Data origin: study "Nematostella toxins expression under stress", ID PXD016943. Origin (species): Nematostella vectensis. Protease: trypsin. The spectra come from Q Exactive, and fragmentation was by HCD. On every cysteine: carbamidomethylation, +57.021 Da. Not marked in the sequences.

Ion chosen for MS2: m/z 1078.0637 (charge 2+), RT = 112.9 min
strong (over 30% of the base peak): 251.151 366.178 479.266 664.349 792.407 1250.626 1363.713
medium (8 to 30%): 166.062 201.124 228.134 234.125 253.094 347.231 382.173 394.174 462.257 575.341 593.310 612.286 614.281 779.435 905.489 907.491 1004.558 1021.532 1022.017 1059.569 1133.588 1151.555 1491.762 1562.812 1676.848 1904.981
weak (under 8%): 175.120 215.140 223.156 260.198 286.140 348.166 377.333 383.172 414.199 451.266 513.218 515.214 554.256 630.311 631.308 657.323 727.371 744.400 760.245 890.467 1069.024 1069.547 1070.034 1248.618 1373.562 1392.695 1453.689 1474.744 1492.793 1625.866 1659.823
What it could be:
  LHDINAQLVEDQGFLDSLK (0.99)
Modified residues: none
Mass error: +8.0 ppm
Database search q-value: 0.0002
Species: Nematostella vectensis
Neutral mass: 2154.113 Da
Order not fixed by the main ion series: G13-F14, L18-K19
Ion assignments: 201.124 internal SL, 223.156 a2, 228.134 internal IN, 251.151 b2, 253.094 internal HD, 260.198 y2, 347.231 y3, 348.166 b3-H2O, 366.178 b3, 414.199 internal DINA, 451.266 a4, 462.257 y4, 479.266 b4, 575.341 y5, 593.310 b5, 664.349 b6, 779.435 y7, 792.407 b7, 890.467 y8-NH3, 905.489 b8, 907.491 y8, 1004.558 b9, 1021.532 y18++, 1069.547 precursor-NH3++, 1133.588 b10, 1151.555 y10, 1248.618 b11, 1250.626 y11, 1363.713 y12, 1474.744 y13-NH3, 1491.762 y13, 1562.812 y14, 1659.823 y15-NH3, 1676.848 y15, 1904.981 y17